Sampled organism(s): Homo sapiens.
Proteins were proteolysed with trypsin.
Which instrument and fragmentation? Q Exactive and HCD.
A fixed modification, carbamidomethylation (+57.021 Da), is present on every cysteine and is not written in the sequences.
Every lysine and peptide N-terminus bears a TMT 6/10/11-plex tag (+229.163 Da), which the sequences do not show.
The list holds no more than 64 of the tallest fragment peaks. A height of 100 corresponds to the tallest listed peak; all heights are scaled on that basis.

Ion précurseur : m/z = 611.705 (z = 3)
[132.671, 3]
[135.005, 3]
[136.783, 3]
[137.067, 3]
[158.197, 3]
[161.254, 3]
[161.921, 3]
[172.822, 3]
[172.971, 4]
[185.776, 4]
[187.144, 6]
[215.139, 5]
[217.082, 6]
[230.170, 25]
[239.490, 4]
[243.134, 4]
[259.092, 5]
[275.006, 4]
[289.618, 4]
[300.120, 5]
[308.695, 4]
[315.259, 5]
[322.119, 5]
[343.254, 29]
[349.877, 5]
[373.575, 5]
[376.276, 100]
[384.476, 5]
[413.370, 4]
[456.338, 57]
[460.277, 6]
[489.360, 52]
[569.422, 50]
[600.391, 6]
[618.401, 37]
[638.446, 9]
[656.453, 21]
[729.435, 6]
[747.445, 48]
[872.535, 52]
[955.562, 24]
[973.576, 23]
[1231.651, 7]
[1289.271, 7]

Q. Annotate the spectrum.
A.
187.144 TL-CO internal
215.139 TL internal
217.082 TD internal
230.170 tag ion
243.134 LE internal
259.092 EE internal
315.259 a(1)+
343.254 b(1)+
376.276 y(1)+
456.338 b(2)+
489.360 y(2)+
569.422 b(3)+
600.391 y(3)-H2O+
618.401 y(3)+
638.446 b(4)-H2O+
656.453 b(4)+
729.435 y(4)-H2O+
747.445 y(4)+
872.535 b(6)+
955.562 b(7)-H2O+
973.576 b(7)+

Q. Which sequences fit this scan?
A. LILSTDTLEELK
P(correct): 99%